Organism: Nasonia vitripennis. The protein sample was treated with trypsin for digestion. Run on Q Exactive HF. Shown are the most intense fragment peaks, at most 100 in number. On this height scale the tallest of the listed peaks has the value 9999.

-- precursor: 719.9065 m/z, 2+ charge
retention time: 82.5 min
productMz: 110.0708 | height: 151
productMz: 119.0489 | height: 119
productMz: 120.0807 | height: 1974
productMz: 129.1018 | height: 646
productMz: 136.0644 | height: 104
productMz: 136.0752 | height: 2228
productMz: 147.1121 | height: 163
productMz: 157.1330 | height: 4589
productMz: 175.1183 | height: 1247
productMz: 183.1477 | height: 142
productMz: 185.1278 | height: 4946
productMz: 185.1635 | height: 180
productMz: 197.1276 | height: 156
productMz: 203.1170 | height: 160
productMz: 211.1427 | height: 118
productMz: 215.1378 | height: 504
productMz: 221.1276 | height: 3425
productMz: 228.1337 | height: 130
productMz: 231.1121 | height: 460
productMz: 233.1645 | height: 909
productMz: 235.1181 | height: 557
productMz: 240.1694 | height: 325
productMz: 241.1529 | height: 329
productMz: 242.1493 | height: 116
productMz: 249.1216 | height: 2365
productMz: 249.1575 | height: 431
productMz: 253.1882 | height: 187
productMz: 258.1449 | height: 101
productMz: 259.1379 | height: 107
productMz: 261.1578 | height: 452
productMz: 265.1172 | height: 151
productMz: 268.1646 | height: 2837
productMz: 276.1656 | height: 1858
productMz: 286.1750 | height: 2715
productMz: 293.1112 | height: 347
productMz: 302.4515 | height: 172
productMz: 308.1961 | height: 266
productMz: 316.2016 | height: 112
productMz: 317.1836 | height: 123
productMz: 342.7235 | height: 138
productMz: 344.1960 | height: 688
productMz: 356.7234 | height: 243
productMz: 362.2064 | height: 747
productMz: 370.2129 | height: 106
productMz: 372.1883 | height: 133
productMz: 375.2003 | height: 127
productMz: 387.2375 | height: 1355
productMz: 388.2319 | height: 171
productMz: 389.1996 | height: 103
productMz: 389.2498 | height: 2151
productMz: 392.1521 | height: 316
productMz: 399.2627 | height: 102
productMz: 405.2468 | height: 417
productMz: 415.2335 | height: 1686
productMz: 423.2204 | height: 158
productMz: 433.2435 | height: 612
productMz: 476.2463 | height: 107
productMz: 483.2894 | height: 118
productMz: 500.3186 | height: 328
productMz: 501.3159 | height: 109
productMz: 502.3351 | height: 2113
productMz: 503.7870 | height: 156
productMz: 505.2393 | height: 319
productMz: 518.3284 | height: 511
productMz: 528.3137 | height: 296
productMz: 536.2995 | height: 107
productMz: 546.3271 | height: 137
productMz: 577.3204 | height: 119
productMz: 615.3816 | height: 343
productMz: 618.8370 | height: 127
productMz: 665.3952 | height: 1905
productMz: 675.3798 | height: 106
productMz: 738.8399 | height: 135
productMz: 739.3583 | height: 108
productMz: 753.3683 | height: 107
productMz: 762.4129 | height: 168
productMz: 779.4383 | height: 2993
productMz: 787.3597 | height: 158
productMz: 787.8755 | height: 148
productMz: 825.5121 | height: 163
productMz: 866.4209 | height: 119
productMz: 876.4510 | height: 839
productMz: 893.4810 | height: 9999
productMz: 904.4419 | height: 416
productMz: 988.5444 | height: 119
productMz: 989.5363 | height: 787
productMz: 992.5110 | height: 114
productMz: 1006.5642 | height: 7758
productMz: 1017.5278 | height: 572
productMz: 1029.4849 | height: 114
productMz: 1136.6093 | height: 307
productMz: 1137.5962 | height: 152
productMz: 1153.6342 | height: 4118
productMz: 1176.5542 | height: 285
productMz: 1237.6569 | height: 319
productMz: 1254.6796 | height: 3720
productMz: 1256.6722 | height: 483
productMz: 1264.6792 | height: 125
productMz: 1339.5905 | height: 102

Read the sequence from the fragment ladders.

The precursor ion at m/z 719.9065 carries charge 2+, so its neutral mass is 1437.798 Da.

y ladder, read from the C-terminal end, beginning with water plus a proton (19.018):
y1 175.1183: +156.1005 = R
y2 276.1656: +101.0473 = T
y3 389.2498: +113.0842 = L/I
y4 502.3351: +113.0853 = L/I
y5 665.3952: +163.0601 = Y
y6 779.4383: +114.0431 = N
y7 893.4810: +114.0427 = N
y8 1006.5642: +113.0832 = L/I
y9 1153.6342: +147.0700 = F
y10 1254.6796: +101.0454 = T
Gap between the last y ion and the whole peptide (MH+): 184.13 = a gap that could be A + L/I

We read the b series from the N-terminus, starting from a proton (1.007):
b2 185.1278: +184.1205 = a gap that could be A + L/I
b3 286.1750: +101.0472 = T
b4 433.2435: +147.0685 = F
b5 546.3271: +113.0836 = L/I
b ion 1264.6792: +718.3521 = residues left unassigned
(MH+ - H2O) less the final b ion: 156.12 = R

Partial sequence: [184.1205]TFLNNYLLTR. Read L as L or I.

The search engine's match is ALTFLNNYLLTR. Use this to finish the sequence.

AL weighs 184.121, for the gap of 184.1205.
Peptide mass: 1437.798 Da (calculated).

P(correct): 99%
Annotated peaks:
120.0807 → immonium F
136.0752 → immonium Y
157.1330 → a2
175.1183 → y1
185.1278 → b2
197.1276 → int LT-H2O
215.1378 → int LT
221.1276 → int TF-CO
228.1337 → int LN
231.1121 → int TF-H2O
233.1645 → int FL-CO
249.1216 → int TF
259.1379 → y2-NH3
261.1578 → int FL
268.1646 → b3-H2O
276.1656 → y2
286.1750 → b3
344.1960 → int LTF-H2O
362.2064 → int LTF
375.2003 → int FLN
389.2498 → y3
392.1521 → int NNY
405.2468 → a4
415.2335 → b4-H2O
433.2435 → b4
476.2463 → int TFLN
502.3351 → y4
503.7870 → y8(2+)
505.2393 → int LNNY
518.3284 → a5
528.3137 → b5-H2O
546.3271 → b5
577.3204 → y9(2+)
618.8370 → y10-H2O(2+)
665.3952 → y5
675.3798 → y11-H2O(2+)
762.4129 → y6-NH3
779.4383 → y6
876.4510 → y7-NH3
893.4810 → y7
989.5363 → y8-NH3
1006.5642 → y8
1136.6093 → y9-NH3
1153.6342 → y9
1237.6569 → y10-NH3
1254.6796 → y10
1264.6792 → b11